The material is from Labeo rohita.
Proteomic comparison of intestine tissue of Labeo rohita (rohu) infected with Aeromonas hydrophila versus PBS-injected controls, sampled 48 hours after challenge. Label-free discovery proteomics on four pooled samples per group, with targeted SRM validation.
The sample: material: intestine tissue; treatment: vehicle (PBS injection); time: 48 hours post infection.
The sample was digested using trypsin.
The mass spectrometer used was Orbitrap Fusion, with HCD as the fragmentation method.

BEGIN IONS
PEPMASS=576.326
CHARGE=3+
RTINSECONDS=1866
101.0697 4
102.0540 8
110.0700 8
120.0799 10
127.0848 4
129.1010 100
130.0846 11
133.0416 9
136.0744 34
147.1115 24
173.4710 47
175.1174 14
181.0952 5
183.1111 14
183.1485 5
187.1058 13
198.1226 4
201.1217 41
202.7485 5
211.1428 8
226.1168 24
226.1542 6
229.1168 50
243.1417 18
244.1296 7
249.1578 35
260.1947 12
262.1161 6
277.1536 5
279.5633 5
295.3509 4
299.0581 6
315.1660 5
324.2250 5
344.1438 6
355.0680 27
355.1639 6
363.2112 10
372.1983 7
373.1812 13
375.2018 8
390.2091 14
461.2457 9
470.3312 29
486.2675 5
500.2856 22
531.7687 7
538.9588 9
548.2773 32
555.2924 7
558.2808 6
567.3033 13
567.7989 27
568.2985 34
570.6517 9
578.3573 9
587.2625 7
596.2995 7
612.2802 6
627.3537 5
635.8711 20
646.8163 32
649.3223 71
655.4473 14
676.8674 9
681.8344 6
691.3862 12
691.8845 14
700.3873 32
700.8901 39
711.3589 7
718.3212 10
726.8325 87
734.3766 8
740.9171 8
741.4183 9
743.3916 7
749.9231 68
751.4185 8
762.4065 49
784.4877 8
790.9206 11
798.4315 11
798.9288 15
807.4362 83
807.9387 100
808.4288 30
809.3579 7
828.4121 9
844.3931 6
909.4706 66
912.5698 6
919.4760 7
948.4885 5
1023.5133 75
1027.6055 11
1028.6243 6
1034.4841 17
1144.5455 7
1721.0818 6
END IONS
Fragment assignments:
mz,ion
147.11,y1 +K
260.19,y2 +L
470.33,y4 +PL
655.45,y6 +GK
784.49,y7 +E
912.57,y8 +K
1027.61,y9 +D
578.36,y10²⁺ +K
635.87,y11²⁺ +D
700.39,y12²⁺ +E
749.92,y13²⁺ +V
500.29,y13³⁺
807.44,y14²⁺ +D
229.12,b2 +LD
734.38,b13²⁺
790.92,b14²⁺ +L
129.10,y1-H2O
130.08,y1-NH3
627.35,y11-NH3²⁺
691.39,y12-H2O²⁺
691.88,y12-NH3²⁺
740.92,y13-H2O²⁺
741.42,y13-NH3²⁺
798.43,y14-H2O²⁺
798.93,y14-NH3²⁺
201.12,a2
570.65,precursor-NH3³⁺
315.17,internal KEG
324.23,internal PLL
344.14,internal DVE
102.05,imm(E)
700.89,y12²⁺+i
807.94,y14²⁺+i
Sequence: LDVEDKDKEGKPLLK
Confidence: 99%
Not ruled out: none
Modified residues: none
Matched intensity: 43%
Bond coverage: 12 of 14
Observed mass: 1725.956 Da
Residues whose order the peaks leave open: G10-K11, P12-L13
Another precursor seems to contribute: KNFLTSAAGSR (2+, m/z 576.31): y1 175.12, b2 243.14, b3 390.21, y5 461.25, y6 548.28, y7 649.32, b7 762.41, y9 909.47, y10 1023.51